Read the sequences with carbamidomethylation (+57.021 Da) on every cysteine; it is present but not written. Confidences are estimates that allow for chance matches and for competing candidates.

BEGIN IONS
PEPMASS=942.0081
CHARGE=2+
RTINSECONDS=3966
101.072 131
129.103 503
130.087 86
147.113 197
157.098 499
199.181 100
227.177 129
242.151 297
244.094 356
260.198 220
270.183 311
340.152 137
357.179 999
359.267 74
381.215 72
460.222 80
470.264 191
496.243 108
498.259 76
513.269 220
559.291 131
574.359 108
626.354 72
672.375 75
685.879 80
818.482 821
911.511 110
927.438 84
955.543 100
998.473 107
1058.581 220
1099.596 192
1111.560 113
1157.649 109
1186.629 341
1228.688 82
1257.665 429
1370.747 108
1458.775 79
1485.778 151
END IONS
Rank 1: (+43.01)-ILQDIASGSHPFSQVLK
Confidence: 0.99
Modifications: carbamylation on the N-terminus
Molecular formula: C84H135N23O26
Bond coverage: 13 of 16
Protein: NADH-ubiquinone oxidoreductase 75 kDa subunit, mitochondrial (NDUFS1, P28331)
Protein's organism: Homo sapiens
Measured neutral mass: 1882.002 Da
Stretches of unproven order: G8-S9, P11-F12, S13-Q14
Interpreted peaks: 357.179 = int(LQD), 818.482 = y7, 129.103 = a1, 157.098 = b1, 1257.665 = y12, 244.094 = int(QD), 1186.629 = y11, 270.183 = b2, 242.151 = int(LQ), 513.269 = b4, 260.198 = y2, 147.113 = y1, 1099.596 = y10, 470.264 = int(LQDI), 1485.778 = y14, 101.072 = Q immonium, 559.291 = int(PFSQV), 574.359 = y5, 496.243 = b4-NH3, 1370.747 = y13, 955.543 = y8, 130.087 = y1-NH3, 460.222 = int(PFSQ), 685.879 = y13++, 672.375 = int(PFSQVL), 359.267 = y3, 626.354 = b5, 381.215 = b3-NH3

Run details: The analysed material came from Homo sapiens. Sample details: clinical group: histologically normal; time: adult; material: heart; extract: basic reversed-phase peptide fractionation; method: basic reversed-phase fractionation, LTQ Orbitrap Velos; fraction: 17. Cleaved with trypsin. Fragmentation by HCD.